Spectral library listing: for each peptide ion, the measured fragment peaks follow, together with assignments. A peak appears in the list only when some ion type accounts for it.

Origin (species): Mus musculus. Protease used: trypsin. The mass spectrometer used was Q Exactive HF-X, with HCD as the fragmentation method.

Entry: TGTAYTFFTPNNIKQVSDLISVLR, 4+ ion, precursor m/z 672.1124
pico m/z 187.108, int. 2 (int. VS)
pico m/z 212.103, int. 7 (int. PN)
pico m/z 221.130, int. 7 (int. TF-CO)
pico m/z 242.114, int. 7 (b3-H2O)
pico m/z 249.123, int. 8 (int. TF)
pico m/z 288.204, int. 9 (y2)
pico m/z 313.150, int. 10 (b4-H2O)
pico m/z 326.145, int. 9 (int. PNN)
pico m/z 331.160, int. 4 (b4)
pico m/z 387.272, int. 11 (y3)
pico m/z 439.231, int. 7 (int. PNNI)
pico m/z 474.304, int. 100 (y4)
pico m/z 476.214, int. 5 (b5-H2O)
pico m/z 559.253, int. 5 (int. YTFF)
pico m/z 577.260, int. 7 (b6-H2O)
pico m/z 587.390, int. 36 (y5)
pico m/z 700.473, int. 11 (y6)
pico m/z 724.332, int. 12 (b7-H2O)
pico m/z 742.340, int. 5 (b7)
pico m/z 815.506, int. 11 (y7)
pico m/z 848.493, int. 29 (y15^2)
pico m/z 871.406, int. 8 (b8-H2O)
pico m/z 902.530, int. 18 (y8)
pico m/z 972.449, int. 4 (b9-H2O)
pico m/z 1001.597, int. 7 (y9)
pico m/z 1097.555, int. 4 (b20-H2O^2)
pico m/z 1129.657, int. 9 (y10)
pico m/z 1257.743, int. 9 (y11)
pico m/z 1428.663, int. 2 (b13)
Probability: 99%

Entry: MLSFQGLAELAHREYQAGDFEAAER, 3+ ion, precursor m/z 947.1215
pico m/z 201.123, int. 8 (int. LS)
pico m/z 217.137, int. 69 (a2)
pico m/z 245.132, int. 34 (b2)
pico m/z 314.153, int. 17 (b3-H2O)
pico m/z 332.164, int. 17 (b3)
pico m/z 363.166, int. 9 (int. SFQ)
pico m/z 446.235, int. 9 (y4)
pico m/z 451.237, int. 5 (a4)
pico m/z 461.219, int. 9 (b4-H2O)
pico m/z 479.234, int. 4 (b4)
pico m/z 575.277, int. 3 (y5)
pico m/z 607.291, int. 7 (b5)
pico m/z 722.346, int. 27 (y6)
pico m/z 771.353, int. 9 (y13^2)
pico m/z 839.881, int. 19 (y14^2)
pico m/z 875.401, int. 24 (y15^2)
pico m/z 996.465, int. 29 (y17^2)
pico m/z 1031.983, int. 61 (y18^2)
pico m/z 1088.516, int. 22 (y19^2)
pico m/z 1117.039, int. 100 (y20^2)
pico m/z 1254.598, int. 23 (y22^2)
pico m/z 1298.118, int. 55 (y23^2)
Probability: 99%

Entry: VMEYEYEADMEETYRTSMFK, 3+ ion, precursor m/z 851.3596
pico m/z 203.121, int. 100 (a2)
pico m/z 231.116, int. 47 (b2)
pico m/z 261.091, int. 21 (int. ME)
pico m/z 265.118, int. 35 (int. TY)
pico m/z 293.113, int. 43 (int. EY)
pico m/z 294.181, int. 19 (y2)
pico m/z 316.112, int. 3 (int. EAD)
pico m/z 360.159, int. 24 (b3)
pico m/z 364.149, int. 6 (int. YEA)
pico m/z 404.144, int. 16 (int. EYE-H2O)
pico m/z 422.155, int. 14 (int. EYE)
pico m/z 424.154, int. 7 (int. MEY)
pico m/z 425.219, int. 5 (y3)
pico m/z 456.176, int. 5 (int. YEY)
pico m/z 512.251, int. 5 (y4)
pico m/z 553.195, int. 5 (int. MEYE)
pico m/z 585.218, int. 4 (int. EYEY)
pico m/z 613.297, int. 5 (y5)
pico m/z 646.307, int. 5 (y10^2)
pico m/z 711.819, int. 10 (y11^2)
pico m/z 769.345, int. 10 (y12^2)
pico m/z 804.855, int. 24 (y13^2)
pico m/z 869.376, int. 27 (y14^2)
pico m/z 932.474, int. 9 (y7)
pico m/z 950.910, int. 45 (y15^2)
pico m/z 1015.431, int. 28 (y16^2)
pico m/z 1096.966, int. 26 (y17^2)
pico m/z 1152.980, int. 16 (y18-NH3^2)
pico m/z 1161.491, int. 26 (y18^2)
pico m/z 1227.006, int. 8 (y19^2)
pico m/z 1291.599, int. 15 (y10)
pico m/z 1422.641, int. 14 (y11)
pico m/z 1520.650, int. 3 (y12-NH3)
pico m/z 1537.673, int. 17 (y12)
pico m/z 1591.672, int. 3 (y13-NH3)
pico m/z 1608.698, int. 19 (y13)
pico m/z 1737.749, int. 9 (y14)
pico m/z 1900.809, int. 7 (y15)
Probability: 99%

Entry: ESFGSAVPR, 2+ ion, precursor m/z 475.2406
pico m/z 70.066, int. 41 (imm P)
pico m/z 72.081, int. 21 (imm V)
pico m/z 84.045, int. 7 (imm E-H2O)
pico m/z 102.055, int. 12 (a1)
pico m/z 120.081, int. 100 (imm F)
pico m/z 175.119, int. 21 (y1)
pico m/z 189.087, int. 13 (a2)
pico m/z 199.071, int. 13 (b2-H2O)
pico m/z 205.097, int. 6 (int. FG)
pico m/z 217.081, int. 8 (b2)
pico m/z 255.144, int. 10 (y2-NH3)
pico m/z 272.171, int. 32 (y2)
pico m/z 346.139, int. 7 (b3-H2O)
pico m/z 358.197, int. 4 (y7-H2O^2)
pico m/z 371.240, int. 10 (y3)
pico m/z 442.276, int. 23 (y4)
pico m/z 529.309, int. 20 (y5)
pico m/z 568.321, int. 5 (y6-H2O)
pico m/z 586.330, int. 49 (y6)
pico m/z 733.398, int. 13 (y7)
pico m/z 820.436, int. 2 (y8)
Probability: 99%